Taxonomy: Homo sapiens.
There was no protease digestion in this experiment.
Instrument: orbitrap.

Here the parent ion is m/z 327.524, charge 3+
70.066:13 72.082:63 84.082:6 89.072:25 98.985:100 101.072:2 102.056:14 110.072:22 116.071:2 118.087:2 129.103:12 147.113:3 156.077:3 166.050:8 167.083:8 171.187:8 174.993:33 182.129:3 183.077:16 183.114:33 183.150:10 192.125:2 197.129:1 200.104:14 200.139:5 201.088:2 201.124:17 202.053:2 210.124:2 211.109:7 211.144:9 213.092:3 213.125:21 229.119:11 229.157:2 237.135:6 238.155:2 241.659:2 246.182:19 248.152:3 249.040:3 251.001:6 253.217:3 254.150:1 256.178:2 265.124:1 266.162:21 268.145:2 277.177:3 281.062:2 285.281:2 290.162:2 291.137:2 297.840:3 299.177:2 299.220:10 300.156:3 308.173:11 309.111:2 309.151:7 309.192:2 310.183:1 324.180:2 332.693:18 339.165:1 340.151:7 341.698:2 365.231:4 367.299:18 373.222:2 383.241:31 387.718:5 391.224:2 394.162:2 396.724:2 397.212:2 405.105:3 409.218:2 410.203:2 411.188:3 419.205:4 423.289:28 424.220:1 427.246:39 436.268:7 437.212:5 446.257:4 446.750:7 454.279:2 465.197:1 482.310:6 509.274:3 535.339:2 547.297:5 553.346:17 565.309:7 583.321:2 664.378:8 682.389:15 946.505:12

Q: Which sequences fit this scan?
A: AQVEAVHKV (confidence 0.99)

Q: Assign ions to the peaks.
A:
72.082 → V immonium
84.082 → K-NH3 immonium
101.072 → Q immonium
102.056 → E immonium
110.072 → H immonium
118.087 → y1
183.077 → b2-NH3
192.125 → y3++
200.104 → b2
229.157 → y2-NH3
241.659 → y4++
246.182 → y2
277.177 → y5++
299.177 → b3
300.156 → internal VEA
308.173 → internal AVH
332.693 → y6-H2O++
341.698 → y6++
365.231 → y3-H2O
383.241 → y3
410.203 → b4-H2O
411.188 → b4-NH3
436.268 → internal AVHK
446.257 → y8-H2O++
446.750 → y8-NH3++
482.310 → y4
553.346 → y5
664.378 → y6-H2O
682.389 → y6

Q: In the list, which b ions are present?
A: b2 and b3.

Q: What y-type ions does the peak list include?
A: y1, y2, y3, y4, y5 and y6.

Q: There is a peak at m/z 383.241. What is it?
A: You are looking at y3 at m/z 383.241, which corresponds to the last 3 residues (HKV), charge 1+.

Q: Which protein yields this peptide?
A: Band 4.1-like protein 5 (EPB41L5, Q9HCM4), residues 569 to 577.